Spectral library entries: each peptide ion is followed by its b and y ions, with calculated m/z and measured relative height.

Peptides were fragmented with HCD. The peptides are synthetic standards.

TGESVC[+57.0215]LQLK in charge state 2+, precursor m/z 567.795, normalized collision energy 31
1. 147.113 : 543 y1
2. 159.076 : 999 b2
3. 260.197 : 294 y2
4. 288.119 : 393 b3
5. 375.151 : 108 b4
6. 388.255 : 181 y3
7. 501.340 : 204 y4
8. 517.271 : 69 y9^2
9. 661.370 : 901 y5
10. 760.439 : 422 y6
11. 847.471 : 921 y7
12. 976.513 : 253 y8
13. 1033.535 : 190 y9

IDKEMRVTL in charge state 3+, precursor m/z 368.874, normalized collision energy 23
1. 132.102 : 999 y1
2. 229.118 : 72 b2
3. 233.150 : 75 y2
4. 310.183 : 40 y5^2
5. 387.202 : 132 b6^2
6. 436.737 : 89 b7^2
7. 438.752 : 254 y7^2
8. 486.256 : 17 b4
9. 617.296 : 41 b5
10. 619.360 : 142 y5
11. 748.402 : 315 y6

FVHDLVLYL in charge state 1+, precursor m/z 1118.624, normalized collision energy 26
1. 384.203 : 88 b3
2. 499.230 : 253 b4
3. 612.314 : 490 b5
4. 711.382 : 999 b6
5. 824.466 : 864 b7
6. 872.488 : 124 y7
7. 987.530 : 636 b8

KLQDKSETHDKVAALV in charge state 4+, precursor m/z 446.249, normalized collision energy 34
1. 118.086 : 999 y1
2. 231.170 : 158 y2
3. 242.186 : 68 b2
4. 370.245 : 91 b3
5. 415.224 : 23 b7^2
6. 437.561 : 25 b11^3
7. 470.584 : 52 b12^3
8. 485.272 : 447 b4
9. 494.263 : 126 b13^3
10. 517.942 : 141 b14^3
11. 534.278 : 105 b9^2
12. 591.791 : 184 b10^2
13. 613.367 : 73 b5
14. 655.839 : 242 b11^2
15. 705.373 : 135 b12^2
16. 706.873 : 32 y13^2
17. 740.891 : 159 b13^2
18. 776.410 : 227 b14^2
19. 829.441 : 31 b7
20. 930.489 : 28 b8
21. 1067.548 : 36 b9
22. 1182.575 : 46 b10

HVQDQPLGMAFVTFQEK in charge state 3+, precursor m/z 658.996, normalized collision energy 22
1. 147.113 : 34 y1
2. 276.155 : 62 y2
3. 304.643 : 140 b5^2
4. 353.169 : 404 b6^2
5. 404.214 : 81 y3
6. 409.711 : 222 b7^2
7. 438.222 : 603 b8^2
8. 449.737 : 135 y7^2
9. 485.256 : 111 y8^2
10. 503.742 : 423 b9^2
11. 539.261 : 800 b10^2
12. 550.776 : 82 y9^2
13. 551.282 : 252 y4
14. 579.287 : 22 y10^2
15. 608.279 : 648 b5
16. 612.795 : 276 b11^2
17. 652.330 : 848 y5
18. 662.329 : 186 b12^2
19. 684.355 : 174 y12^2
20. 712.853 : 125 b13^2
21. 751.398 : 659 y6
22. 818.416 : 229 b7
23. 875.437 : 759 b8
24. 898.467 : 999 y7
25. 969.504 : 505 y8
26. 1006.477 : 245 b9
27. 1077.515 : 351 b10
28. 1100.544 : 105 y9
29. 1157.566 : 522 y10
30. 1224.583 : 85 b11

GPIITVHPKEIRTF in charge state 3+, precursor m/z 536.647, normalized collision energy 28
1. 155.081 : 318 b2
2. 166.086 : 180 y1
3. 268.166 : 175 b3
4. 381.250 : 18 b4
5. 445.758 : 62 y7^2
6. 514.288 : 143 y8^2
7. 536.811 : 402 b10^2
8. 563.822 : 67 y9^2
9. 614.346 : 546 y10^2
10. 665.362 : 32 y5
11. 670.888 : 999 y11^2
12. 718.425 : 26 b7
13. 727.430 : 561 y12^2
14. 890.509 : 143 y7

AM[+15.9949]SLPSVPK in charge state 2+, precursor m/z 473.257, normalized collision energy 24
1. 147.113 : 18 y1
2. 219.080 : 368 b2
3. 244.166 : 384 y2
4. 264.163 : 15 y5^2
5. 306.112 : 114 b3
6. 343.234 : 14 y3
7. 419.196 : 67 b4
8. 430.266 : 21 y4
9. 437.739 : 185 y8^2
10. 516.249 : 6 b5
11. 527.319 : 539 y5
12. 603.281 : 4 b6
13. 640.403 : 116 y6
14. 702.349 : 79 b7
15. 727.435 : 999 y7
16. 799.402 : 4 b8
17. 874.470 : 13 y8

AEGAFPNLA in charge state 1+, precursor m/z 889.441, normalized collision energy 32
1. 201.087 : 62 b2
2. 203.139 : 27 y2
3. 258.108 : 265 b3
4. 317.182 : 90 y3
5. 329.146 : 243 b4
6. 414.235 : 999 y4
7. 476.214 : 69 b5
8. 561.303 : 176 y5
9. 573.267 : 22 b6
10. 687.310 : 17 b7
11. 800.394 : 34 b8